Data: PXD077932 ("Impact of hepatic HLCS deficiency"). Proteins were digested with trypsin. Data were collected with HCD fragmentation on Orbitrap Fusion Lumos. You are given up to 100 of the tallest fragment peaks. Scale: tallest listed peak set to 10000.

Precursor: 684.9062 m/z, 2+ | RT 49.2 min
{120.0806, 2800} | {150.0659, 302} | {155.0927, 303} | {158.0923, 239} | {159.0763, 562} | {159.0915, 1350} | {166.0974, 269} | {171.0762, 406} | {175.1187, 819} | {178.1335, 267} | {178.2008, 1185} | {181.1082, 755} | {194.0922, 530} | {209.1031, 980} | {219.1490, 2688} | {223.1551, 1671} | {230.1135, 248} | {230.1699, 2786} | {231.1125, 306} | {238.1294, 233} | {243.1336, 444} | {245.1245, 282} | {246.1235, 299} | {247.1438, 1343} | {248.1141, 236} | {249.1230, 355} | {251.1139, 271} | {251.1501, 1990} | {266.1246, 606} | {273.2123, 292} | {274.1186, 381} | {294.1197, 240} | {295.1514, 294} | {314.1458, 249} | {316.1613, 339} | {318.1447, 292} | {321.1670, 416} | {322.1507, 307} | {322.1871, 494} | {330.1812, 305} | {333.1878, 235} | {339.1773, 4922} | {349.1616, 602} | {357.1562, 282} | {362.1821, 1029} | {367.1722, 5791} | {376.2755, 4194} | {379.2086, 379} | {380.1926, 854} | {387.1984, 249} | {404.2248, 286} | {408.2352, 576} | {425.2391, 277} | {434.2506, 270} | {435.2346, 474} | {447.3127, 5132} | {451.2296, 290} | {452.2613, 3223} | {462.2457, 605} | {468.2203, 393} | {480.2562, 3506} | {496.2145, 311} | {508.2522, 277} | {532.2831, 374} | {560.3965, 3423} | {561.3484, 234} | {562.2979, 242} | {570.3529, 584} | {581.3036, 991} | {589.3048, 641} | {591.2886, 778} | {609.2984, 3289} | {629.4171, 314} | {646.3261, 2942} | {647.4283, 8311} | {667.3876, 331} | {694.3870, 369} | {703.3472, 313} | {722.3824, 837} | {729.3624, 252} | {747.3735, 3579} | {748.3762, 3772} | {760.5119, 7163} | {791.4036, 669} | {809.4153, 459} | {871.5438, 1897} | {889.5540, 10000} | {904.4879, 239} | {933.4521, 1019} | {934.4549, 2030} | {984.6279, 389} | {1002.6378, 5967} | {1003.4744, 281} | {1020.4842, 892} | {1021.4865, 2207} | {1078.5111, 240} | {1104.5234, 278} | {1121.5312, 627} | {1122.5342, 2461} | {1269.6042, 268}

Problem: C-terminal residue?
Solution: K (lysine).

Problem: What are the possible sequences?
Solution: TGAHLELSLAK[+229.1629] [very strong]

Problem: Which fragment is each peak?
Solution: 159.0763: b2, 181.1082: int(AH-CO), 209.1031: int(AH), 223.1551: int(HL-CO), 230.1135: b3, 230.1699: tag ion, 243.1336: int(LE), 251.1501: int(HL), 266.1246: int(GAH), 322.1871: int(AHL), 339.1773: a4, 349.1616: b4-H2O, 362.1821: int(HLE-H2O), 367.1722: b4, 376.2755: y1, 379.2086: int(GAHL), 380.1926: int(HLE), 447.3127: y2, 451.2296: int(AHLE), 452.2613: a5, 462.2457: b5-H2O, 480.2562: b5, 560.3965: y3, 561.3484: y8-H2O++, 570.3529: y8++, 581.3036: a6, 591.2886: b6-H2O, 609.2984: b6, 629.4171: y4-H2O, 647.4283: y4, 694.3870: a7, 722.3824: b7, 760.5119: y5, 791.4036: b8-H2O, 809.4153: b8, 871.5438: y6-H2O, 889.5540: y6, 904.4879: b9-H2O, 984.6279: y7-H2O, 1002.6378: y7

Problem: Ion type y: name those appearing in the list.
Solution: y1, y2, y3, y4, y5, y6, y7 and y8.

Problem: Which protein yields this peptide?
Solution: Vigilin (Hdlbp, Q8VDJ3), residues 111 to 121.

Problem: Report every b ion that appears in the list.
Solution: b2, b3, b4, b5, b6, b7 and b8.

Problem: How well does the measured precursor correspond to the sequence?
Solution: The theoretical value, m/z 684.9061, yields a relative error of +0.2 ppm.